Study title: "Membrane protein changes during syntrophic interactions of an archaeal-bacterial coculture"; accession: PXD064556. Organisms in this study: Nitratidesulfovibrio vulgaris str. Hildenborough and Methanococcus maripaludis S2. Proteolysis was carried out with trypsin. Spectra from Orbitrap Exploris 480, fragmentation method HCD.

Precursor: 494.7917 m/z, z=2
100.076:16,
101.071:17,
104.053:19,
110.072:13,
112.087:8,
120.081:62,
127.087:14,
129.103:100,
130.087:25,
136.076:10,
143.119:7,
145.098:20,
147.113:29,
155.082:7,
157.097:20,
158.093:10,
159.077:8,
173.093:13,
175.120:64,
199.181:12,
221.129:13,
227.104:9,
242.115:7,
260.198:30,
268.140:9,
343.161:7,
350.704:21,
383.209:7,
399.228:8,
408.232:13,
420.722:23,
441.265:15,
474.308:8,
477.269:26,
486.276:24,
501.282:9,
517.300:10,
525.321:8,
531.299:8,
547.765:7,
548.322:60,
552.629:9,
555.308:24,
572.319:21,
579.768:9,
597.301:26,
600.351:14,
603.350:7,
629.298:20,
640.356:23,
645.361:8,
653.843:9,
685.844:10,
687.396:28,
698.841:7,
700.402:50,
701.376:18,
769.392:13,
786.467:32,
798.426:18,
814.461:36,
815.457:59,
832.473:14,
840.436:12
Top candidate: GVQRPYLR 85%
Chemical formula: C44H73N15O11
Monoisotopic mass: 987.5614 Da
Error: +7.5 ppm
Matched intensity: 43%
Cleavages seen: 4 of 7
Protein match: Radical SAM domain protein (DVU_3003, Q726V3)
Protein positions: 233-240
Species: Nitratidesulfovibrio vulgaris
Peptide ends: one end was not made by the enzyme
Order not shown by the fragments: G1-V2, Q3-R4, P5-Y6
What each peak is:
101.071  immonium Q
112.087  immonium R-NH3
129.103  a2
136.076  immonium Y
157.097  b2
158.093  y1-NH3
175.120  y1
221.129  b4 2+
408.232  y6-NH3 2+
441.265  b4
486.276  precursor-NH3 2+
531.299  y4-NH3
548.322  y4
687.396  y5-NH3
701.376  b6
786.467  a7
814.461  b7
815.457  y6-NH3
832.473  y6